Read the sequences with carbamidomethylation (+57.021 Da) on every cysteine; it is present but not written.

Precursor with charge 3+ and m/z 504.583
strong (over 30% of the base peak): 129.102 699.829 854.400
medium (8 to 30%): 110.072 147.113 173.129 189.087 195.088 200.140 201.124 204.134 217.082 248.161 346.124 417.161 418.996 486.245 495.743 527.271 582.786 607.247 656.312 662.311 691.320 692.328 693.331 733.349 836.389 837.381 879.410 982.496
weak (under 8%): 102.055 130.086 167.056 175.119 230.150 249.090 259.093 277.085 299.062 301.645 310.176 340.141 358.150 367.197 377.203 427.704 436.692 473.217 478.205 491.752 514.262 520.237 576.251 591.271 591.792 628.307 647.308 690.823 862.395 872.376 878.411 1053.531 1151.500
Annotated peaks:
147.11  y1
248.16  y2
377.20  y3
514.26  y4
628.31  y5
854.40  y7
427.70  y7++
982.50  y8
491.75  y8++
1053.53  y9
527.27  y9++
591.79  y10++
656.31  y11++
699.83  y12++
201.12  b2
129.10  y1-H2O
130.09  y1-NH3
230.15  y2-H2O
836.39  y7-H2O
837.38  y7-NH3
582.79  y10-H2O++
647.31  y11-H2O++
690.82  y12-H2O++
691.32  y12-NH3++
173.13  a2
189.09  int. SE-CO
200.14  int. AK
217.08  int. SE
259.09  int. EE
346.12  int. SEE
417.16  int. SEEA
478.21  int. PENH
607.25  int. PENHE
102.06  Imm-E
110.07  Imm-H
Candidates, best first: {"ISEEAKPENHETK": "99%"}
Modifications: none; Chemical formula: C63H102N18O25; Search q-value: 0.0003; Protein match: Secretogranin-1 (chgb.S, A0A1L8G1P6); Residues: 101-113; Organism: Xenopus laevis; Residues whose order the peaks leave open: P7-E8
Likely interfering peptide: M[+15.9949]EAAADETR [z=2] - y1 175.12, b2 277.09, y4 520.24, y5 591.27, y6 662.31, y7 733.35, y8 862.40

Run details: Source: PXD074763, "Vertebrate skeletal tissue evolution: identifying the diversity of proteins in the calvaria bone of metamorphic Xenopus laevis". Sample origin: Xenopus laevis. Experimental condition: material: calvaria bone (frontoparietal); time: stage NF60 (metamorphic tadpole). The peptides come from proteins digested with trypsin. Measured on Q Exactive HF-X (HCD).